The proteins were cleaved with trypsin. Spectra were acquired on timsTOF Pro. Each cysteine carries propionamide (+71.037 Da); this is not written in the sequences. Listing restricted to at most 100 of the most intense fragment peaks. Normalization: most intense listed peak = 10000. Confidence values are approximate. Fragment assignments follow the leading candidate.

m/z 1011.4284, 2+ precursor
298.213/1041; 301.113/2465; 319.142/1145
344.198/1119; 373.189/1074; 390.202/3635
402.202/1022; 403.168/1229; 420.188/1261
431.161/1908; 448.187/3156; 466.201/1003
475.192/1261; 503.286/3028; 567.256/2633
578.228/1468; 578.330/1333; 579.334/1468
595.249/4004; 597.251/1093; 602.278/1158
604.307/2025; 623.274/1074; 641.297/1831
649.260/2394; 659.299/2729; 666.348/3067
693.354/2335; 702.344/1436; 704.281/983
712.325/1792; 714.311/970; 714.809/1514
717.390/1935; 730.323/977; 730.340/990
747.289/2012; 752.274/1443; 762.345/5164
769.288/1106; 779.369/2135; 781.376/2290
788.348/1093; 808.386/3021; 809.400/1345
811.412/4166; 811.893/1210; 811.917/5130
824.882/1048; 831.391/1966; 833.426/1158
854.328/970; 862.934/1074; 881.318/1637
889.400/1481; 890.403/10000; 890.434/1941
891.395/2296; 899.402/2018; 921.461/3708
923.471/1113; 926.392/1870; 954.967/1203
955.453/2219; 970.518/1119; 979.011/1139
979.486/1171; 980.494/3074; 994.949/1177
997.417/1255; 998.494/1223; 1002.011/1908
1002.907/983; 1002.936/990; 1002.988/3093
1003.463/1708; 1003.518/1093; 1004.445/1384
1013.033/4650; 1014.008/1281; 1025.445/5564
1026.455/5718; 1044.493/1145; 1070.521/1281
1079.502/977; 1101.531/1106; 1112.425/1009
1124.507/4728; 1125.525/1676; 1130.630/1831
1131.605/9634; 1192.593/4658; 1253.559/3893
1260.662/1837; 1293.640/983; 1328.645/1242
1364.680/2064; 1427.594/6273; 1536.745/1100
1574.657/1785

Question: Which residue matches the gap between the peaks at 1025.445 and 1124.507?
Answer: The match is valine (V): gap 99.062, residue mass 99.068.

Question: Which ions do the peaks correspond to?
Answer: 390.202 (y3 +QDK), 503.286 (y4 +I), 666.348 (y5 +Y), 781.376 (y6 +D), 1025.445 (y8 +DE), 1124.507 (y9 +V), 1253.559 (y10 +E), 1427.594 (y11 +C), 714.311 (y11++), 1574.657 (y12 +F), 301.113 (b3 +GNE), 448.187 (b4 +F), 595.249 (b5 +F), 769.288 (b6 +C), 997.417 (b8 +EV), 1112.425 (b9 +D), 431.161 (b4-NH3), 578.228 (b5-NH3), 752.274 (b6-NH3), 881.318 (b7-NH3), 420.188 (a4), 567.256 (a5), 1002.907 (precursor-NH3++), 403.168 (int. CEV), 714.809 (y11++ isotope), 1026.455 (y8 isotope)

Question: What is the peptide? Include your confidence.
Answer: GNEFFCEVDEDYIQDK - 0.99

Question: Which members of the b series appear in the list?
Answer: b3, b4, b5, b6, b8 and b9.

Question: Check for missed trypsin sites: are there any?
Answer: None present.